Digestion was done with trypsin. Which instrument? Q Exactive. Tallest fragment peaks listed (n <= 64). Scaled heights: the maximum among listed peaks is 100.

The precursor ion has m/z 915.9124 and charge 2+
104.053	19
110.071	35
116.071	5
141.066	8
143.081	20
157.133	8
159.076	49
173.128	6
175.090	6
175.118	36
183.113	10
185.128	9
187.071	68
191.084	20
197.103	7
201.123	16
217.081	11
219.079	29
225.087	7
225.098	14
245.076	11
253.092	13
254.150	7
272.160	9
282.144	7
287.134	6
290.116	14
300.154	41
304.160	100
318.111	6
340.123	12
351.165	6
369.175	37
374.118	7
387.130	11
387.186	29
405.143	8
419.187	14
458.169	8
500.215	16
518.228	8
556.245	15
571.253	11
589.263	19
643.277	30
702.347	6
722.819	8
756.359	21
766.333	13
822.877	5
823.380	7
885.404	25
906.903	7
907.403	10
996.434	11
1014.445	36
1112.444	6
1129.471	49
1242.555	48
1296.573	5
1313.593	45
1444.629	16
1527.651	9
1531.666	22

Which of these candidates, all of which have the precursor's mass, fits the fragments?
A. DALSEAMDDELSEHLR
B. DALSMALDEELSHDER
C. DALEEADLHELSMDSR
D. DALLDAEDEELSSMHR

Choice B, DALSMALDEELSHDER.

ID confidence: near certain
Fragment assignments: {"imm(M)": 104.053, "imm(H)": 110.071, "int(AL-CO)": 157.133, "a2": 159.076, "int(LS-CO)": 173.128, "y1": 175.118, "int(LS-H2O)": 183.113, "int(AL)": 185.128, "b2": 187.071, "int(SM-CO)": 191.084, "int(SH-CO)": 197.103, "int(LS)": 201.123, "int(DE-CO)": 217.081, "int(SM)": 219.079, "int(SH)": 225.098, "int(DE)": 245.076, "int(HD)": 253.092, "a3": 272.160, "b3-H2O": 282.144, "y2-NH3": 287.134, "int(SMA)": 290.116, "b3": 300.154, "y2": 304.160, "int(SHD)": 340.123, "b4-H2O": 369.175, "int(DEE)": 374.118, "b4": 387.186, "y3": 419.187, "b5-H2O": 500.215, "b5": 518.228, "y4": 556.245, "b6-H2O": 571.253, "b6": 589.263, "y5": 643.277, "b7": 702.347, "y12^2+": 722.819, "y6": 756.359, "y13^2+": 766.333, "y14^2+": 822.877, "y14^2+ iso1": 823.380, "y7": 885.404, "precursor-H2O^2+": 906.903, "precursor-NH3^2+": 907.403, "y8-H2O": 996.434, "y8": 1014.445, "y9-NH3": 1112.444, "y9": 1129.471, "y10": 1242.555, "y11-NH3": 1296.573, "y11": 1313.593, "y12": 1444.629, "b14": 1527.651, "y13": 1531.666}